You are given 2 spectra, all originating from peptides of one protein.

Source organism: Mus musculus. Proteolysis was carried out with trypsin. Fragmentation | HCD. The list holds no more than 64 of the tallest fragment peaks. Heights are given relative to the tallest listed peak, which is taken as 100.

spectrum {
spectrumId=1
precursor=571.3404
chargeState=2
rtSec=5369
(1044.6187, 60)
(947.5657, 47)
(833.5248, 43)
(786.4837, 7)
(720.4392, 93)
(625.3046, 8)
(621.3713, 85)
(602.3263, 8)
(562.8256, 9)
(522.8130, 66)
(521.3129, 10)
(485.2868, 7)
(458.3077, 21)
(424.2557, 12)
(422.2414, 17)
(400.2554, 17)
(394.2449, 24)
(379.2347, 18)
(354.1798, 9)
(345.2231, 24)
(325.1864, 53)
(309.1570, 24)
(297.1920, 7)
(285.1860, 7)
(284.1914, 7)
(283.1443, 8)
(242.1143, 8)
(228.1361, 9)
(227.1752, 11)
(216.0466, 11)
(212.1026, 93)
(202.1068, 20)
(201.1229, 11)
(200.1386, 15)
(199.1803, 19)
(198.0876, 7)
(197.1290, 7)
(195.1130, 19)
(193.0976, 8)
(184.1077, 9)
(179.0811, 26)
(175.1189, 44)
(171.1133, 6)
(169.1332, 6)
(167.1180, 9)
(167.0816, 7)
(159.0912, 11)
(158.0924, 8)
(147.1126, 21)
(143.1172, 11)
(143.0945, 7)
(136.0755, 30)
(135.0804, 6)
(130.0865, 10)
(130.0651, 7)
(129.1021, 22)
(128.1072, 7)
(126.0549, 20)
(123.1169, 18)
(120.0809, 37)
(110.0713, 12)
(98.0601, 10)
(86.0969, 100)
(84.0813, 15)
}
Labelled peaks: y1 (175.1189), y3 (345.2231), y4 (458.3077), y5 (621.3713), y6 (720.4392), y7 (833.5248), y8 (947.5657), y9 (1044.6187), y9^2+ (522.8130), b2 (195.1130), b3 (309.1570), b4 (422.2414), b5 (521.3129), y1-NH3 (158.0924), a2 (167.1180), a4 (394.2449), parent-NH3^2+ (562.8256), internal IG-CO (143.1172), internal IG (171.1133), internal PN-CO (184.1077), internal NI-CO (200.1386), internal PN (212.1026), internal NI (228.1361), internal PNI (325.1864), internal PNIV (424.2557), immonium L/I (86.0969), immonium Y (136.0755)
Sequence: PPNIVYIGLR - high

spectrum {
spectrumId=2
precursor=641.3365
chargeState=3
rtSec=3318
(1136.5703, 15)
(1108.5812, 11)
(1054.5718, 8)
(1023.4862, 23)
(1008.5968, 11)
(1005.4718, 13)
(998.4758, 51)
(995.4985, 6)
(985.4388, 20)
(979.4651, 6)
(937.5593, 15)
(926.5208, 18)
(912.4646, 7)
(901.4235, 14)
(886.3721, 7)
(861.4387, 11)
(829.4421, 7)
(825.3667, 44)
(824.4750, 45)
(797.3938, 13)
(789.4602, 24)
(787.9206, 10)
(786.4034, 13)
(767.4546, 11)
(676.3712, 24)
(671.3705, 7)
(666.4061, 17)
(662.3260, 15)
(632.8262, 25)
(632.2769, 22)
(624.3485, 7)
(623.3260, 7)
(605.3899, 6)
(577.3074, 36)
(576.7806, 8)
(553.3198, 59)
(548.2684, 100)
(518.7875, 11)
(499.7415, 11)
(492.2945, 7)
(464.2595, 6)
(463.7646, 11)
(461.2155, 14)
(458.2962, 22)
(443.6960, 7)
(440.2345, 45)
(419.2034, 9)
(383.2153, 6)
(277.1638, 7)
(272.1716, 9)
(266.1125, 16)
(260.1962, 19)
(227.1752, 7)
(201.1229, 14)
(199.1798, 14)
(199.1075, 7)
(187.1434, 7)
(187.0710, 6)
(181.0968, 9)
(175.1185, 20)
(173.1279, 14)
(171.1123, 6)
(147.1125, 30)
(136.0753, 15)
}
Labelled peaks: y1 (175.1185), y3 (383.2153), y4 (440.2345), y5 (553.3198), y5^2+ (277.1638), y6 (666.4061), y7 (767.4546), y8 (824.4750), y9 (937.5593), y10 (1008.5968), y16^2+ (787.9206), y17^2+ (861.4387), b2 (201.1229), b10 (985.4388), y17-CH4SO^2+ (829.4421), a2 (173.1279)
Sequence: VTM(ox)GGDHSLAIGTIIGHAR - high

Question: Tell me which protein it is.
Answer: Arginase-2, mitochondrial (Arg2, O08691).

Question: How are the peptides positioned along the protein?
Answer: VTMGGDHSLAIGTIIGHAR (114-132), PPNIVYIGLR (190-199).

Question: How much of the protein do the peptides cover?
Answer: The covered part amounts to 29 of 354 residues (8%).